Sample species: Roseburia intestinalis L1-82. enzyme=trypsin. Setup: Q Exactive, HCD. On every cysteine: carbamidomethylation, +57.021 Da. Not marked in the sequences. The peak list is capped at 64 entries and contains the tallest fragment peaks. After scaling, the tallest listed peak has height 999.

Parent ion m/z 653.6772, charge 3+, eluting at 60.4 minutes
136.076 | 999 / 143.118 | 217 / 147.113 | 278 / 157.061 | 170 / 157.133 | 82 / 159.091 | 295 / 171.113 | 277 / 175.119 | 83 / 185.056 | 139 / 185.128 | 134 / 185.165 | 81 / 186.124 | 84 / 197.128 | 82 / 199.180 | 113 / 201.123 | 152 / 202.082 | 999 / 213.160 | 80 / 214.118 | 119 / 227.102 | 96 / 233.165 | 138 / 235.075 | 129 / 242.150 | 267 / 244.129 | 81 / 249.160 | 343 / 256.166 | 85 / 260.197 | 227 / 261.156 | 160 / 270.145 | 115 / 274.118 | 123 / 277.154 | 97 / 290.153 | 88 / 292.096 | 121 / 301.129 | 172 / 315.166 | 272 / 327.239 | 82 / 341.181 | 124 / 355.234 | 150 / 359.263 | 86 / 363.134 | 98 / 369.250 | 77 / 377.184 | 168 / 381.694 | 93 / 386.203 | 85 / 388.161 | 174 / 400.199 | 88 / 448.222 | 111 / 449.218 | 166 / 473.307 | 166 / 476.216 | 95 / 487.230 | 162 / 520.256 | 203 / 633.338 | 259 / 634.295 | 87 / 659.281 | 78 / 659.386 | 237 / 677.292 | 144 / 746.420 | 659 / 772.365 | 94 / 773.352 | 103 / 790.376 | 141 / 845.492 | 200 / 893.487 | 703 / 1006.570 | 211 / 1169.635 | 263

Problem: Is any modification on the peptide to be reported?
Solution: Yes, specifically oxidation on M6.

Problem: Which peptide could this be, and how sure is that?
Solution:
1) SNLASM(ox)GIYIFSWNVLK [almost certain, 99%]

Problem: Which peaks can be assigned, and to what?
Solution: 136.08 -> Imm-Y; 147.11 -> y1; 157.13 -> int LA-CO; 159.09 -> Imm-W; 185.06 -> b2-NH3; 185.13 -> int LA; 185.17 -> int VL-CO; 186.12 -> int NV-CO; 202.08 -> b2; 213.16 -> int VL; 214.12 -> int NV; 235.08 -> int SM(ox); 249.16 -> int IY-CO; 260.20 -> y2; 274.12 -> int SW; 277.15 -> int IY; 292.10 -> int SM(ox)G; 301.13 -> int WN; 315.17 -> b3; 359.26 -> y3; 363.13 -> int ASM(ox)G; 386.20 -> b4; 388.16 -> int SWN; 400.20 -> int WNV; 473.31 -> y4; 487.23 -> int SWNV; 659.28 -> b7-H2O; 659.39 -> y5; 677.29 -> b7; 746.42 -> y6; 772.37 -> b8-H2O; 773.35 -> b8-NH3; 790.38 -> b8; 893.49 -> y7; 1006.57 -> y8; 1169.64 -> y9
Apparently also in the isolation window: VAALIYGPETVVILAGMNK [z=3] - 171.11 -> b2; 242.15 -> b3; 261.16 -> y2; 355.23 -> b4; 449.22 -> y4; 520.26 -> y5; 633.34 -> y6; 845.49 -> y8